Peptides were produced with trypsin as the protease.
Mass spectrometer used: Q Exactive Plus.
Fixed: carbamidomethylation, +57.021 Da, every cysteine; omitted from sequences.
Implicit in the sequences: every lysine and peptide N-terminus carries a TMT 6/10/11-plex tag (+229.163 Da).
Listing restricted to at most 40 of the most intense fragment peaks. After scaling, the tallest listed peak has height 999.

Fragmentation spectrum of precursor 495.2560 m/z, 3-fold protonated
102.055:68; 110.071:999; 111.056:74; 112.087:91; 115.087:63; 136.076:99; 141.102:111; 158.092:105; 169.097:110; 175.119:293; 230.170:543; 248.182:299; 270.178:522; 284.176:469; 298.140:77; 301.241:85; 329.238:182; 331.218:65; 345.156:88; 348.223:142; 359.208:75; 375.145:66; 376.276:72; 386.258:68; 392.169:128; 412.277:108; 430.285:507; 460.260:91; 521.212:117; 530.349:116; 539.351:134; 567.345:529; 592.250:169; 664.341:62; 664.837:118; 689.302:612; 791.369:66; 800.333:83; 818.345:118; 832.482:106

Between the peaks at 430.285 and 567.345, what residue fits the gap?
For a gap of 137.060, the match is histidine (H), with residue mass 137.059.

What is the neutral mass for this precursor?
Taking the proton mass 1.00728 off the m/z and then multiplying by 3 gives 1482.746 Da.

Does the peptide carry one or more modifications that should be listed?
No modifications to list.

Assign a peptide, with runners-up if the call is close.
VTHVEPAECGR
Reliability: almost certain

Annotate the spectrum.
immonium E at 102.055; immonium H at 110.071; immonium R-NH3 at 112.087; internal PA-CO at 141.102; y1-NH3 at 158.092; internal PA at 169.097; y1 at 175.119; tag ion at 230.170; b3 2+ at 284.176; internal EPA at 298.140; a1 at 301.241; b1 at 329.238; y6 2+ at 345.156; y3-NH3 at 375.145; y3 at 392.169; b2-H2O at 412.277; b2 at 430.285; y4 at 521.212; a3 at 539.351; b3 at 567.345; y5 at 592.250; y6 at 689.302; y7-H2O at 800.333; y7 at 818.345

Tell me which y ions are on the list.
y1, y3, y4, y5, y6 and y7.